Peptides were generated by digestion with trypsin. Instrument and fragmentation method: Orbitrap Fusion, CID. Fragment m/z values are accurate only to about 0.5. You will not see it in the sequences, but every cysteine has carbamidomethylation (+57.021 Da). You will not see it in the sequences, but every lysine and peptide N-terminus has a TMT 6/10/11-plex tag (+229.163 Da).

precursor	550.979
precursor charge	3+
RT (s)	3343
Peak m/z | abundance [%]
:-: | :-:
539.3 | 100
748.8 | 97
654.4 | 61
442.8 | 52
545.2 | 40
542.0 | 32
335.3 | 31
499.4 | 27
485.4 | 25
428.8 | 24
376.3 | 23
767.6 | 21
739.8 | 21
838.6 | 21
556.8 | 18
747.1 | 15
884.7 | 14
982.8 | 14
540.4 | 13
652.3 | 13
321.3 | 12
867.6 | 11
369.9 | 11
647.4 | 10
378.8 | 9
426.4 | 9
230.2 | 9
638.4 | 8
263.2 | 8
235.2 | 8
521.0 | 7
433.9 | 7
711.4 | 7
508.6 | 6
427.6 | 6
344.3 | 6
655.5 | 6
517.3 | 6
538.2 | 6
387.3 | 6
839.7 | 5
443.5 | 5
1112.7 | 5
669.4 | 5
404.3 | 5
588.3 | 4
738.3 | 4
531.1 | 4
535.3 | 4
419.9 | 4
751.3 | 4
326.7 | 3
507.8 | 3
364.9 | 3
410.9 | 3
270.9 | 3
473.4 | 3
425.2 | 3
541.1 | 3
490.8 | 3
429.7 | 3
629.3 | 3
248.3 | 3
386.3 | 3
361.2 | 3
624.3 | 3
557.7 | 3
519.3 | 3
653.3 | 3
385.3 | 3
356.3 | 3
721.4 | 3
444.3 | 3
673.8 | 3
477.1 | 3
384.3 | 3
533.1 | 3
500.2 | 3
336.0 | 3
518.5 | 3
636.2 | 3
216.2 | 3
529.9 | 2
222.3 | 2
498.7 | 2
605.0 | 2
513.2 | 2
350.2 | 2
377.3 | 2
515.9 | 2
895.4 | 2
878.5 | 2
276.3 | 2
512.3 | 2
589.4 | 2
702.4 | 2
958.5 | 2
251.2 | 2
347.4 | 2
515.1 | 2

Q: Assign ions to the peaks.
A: b4++ = 335.3 | b5-H2O++ = 369.9 | y1 = 376.3 | y1 M+1 = 377.3 | b5++ = 378.8 | b1 = 386.3 | b2-NH3 = 426.4 | b6++ = 442.8 | b7++ = 499.4 | y2 = 539.3 | precursor-H2O+++ = 545.2 | b8++ or y7++ = 556.8 | y8++ = 605.0 | b9++ = 638.4 | b4-NH3 = 652.3 | b4-NH3 M+1 = 653.3 | y3 = 654.4 | y3 M+1 = 655.5 | b4 = 669.4 | y4 = 767.6 | b6 = 884.7 | y5 = 895.4 | b8 = 1112.7

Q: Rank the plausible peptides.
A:
* RGPESQIDYK: 99%

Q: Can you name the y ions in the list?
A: y1, y2, y3, y4, y5 and y8.

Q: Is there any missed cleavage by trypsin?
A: Missed after R1; count 1.